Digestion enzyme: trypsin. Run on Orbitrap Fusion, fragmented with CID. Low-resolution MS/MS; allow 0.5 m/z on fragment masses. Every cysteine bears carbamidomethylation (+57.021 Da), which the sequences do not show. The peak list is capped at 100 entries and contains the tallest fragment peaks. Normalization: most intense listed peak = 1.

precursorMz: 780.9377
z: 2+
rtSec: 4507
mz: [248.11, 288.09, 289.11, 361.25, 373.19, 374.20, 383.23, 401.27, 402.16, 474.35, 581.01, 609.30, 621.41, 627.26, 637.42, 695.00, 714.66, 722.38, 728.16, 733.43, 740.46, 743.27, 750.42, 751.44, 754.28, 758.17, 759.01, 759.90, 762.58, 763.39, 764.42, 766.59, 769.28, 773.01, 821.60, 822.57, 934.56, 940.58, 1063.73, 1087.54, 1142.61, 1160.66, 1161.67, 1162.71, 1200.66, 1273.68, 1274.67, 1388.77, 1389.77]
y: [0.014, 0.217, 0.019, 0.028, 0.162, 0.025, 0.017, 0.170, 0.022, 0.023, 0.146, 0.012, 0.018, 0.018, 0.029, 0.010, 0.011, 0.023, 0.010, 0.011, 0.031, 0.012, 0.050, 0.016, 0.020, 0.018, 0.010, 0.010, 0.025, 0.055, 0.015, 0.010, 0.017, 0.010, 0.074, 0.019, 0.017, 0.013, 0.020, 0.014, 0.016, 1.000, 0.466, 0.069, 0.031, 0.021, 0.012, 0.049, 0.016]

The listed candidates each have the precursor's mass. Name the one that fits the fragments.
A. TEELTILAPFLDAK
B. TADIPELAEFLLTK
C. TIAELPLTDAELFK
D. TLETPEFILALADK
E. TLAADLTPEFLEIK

Option B.

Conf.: 0.99
Fragment assignments: 288.09 is b(3), 361.25 is y(3), 373.19 is a(4), 401.27 is b(4), 402.16 is b(4)+i, 474.35 is y(4), 581.01 is y(10)^2, 621.41 is y(5), 637.42 is y(11)^2, 722.38 is b(7)-H2O, 740.46 is b(7), 750.42 is y(6), 751.44 is y(6)+i, 821.60 is y(7), 822.57 is y(7)+i, 1087.54 is b(10), 1160.66 is y(10), 1161.67 is y(10)+i, 1200.66 is b(11), 1273.68 is y(11), 1274.67 is y(11)+i, 1388.77 is y(12), 1389.77 is y(12)+i